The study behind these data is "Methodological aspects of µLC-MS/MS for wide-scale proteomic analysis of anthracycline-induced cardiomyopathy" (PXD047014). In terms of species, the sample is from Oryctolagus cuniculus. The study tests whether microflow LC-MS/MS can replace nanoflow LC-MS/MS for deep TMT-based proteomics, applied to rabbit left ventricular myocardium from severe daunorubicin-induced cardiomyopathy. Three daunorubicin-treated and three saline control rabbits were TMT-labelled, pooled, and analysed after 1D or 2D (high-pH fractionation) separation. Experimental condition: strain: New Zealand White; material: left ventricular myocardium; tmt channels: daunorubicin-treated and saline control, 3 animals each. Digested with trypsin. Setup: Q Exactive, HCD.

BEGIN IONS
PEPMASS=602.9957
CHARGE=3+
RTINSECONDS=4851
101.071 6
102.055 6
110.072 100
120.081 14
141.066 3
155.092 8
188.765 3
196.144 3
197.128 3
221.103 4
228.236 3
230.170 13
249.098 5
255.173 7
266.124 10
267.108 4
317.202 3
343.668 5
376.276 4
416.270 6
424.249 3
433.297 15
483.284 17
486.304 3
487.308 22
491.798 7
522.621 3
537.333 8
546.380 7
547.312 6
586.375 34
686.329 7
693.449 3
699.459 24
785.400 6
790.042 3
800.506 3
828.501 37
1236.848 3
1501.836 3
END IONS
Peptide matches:
1) (tmt)-HGIC(mmts)VVDDFLGK(tmt) | 99%
Modifications: a TMT 6/10/11-plex tag on the N-terminus, methylthio (MMTS) blocking on C4 and a TMT 6/10/11-plex tag on K12; Chemical formula: C75[13C]8H133N17[15N]2O21S2; Explained intensity: 45%; Bonds covered: 8 of 11; From protein: hypoxia-inducible factor-proline dioxygenase (EGLN1, G1T4Z3); Organism: Oryctolagus cuniculus; Stretches of unproven order: H1-G2, V6-D8
Labelled peaks:
imm H	110.072
imm F	120.081
cleaved tag	230.170
b4++	343.668
y1	376.276
y2-NH3	416.270
b2	424.249
y2	433.297
b3	537.333
y3	546.380
b4	686.329
y4	693.449
b5	785.400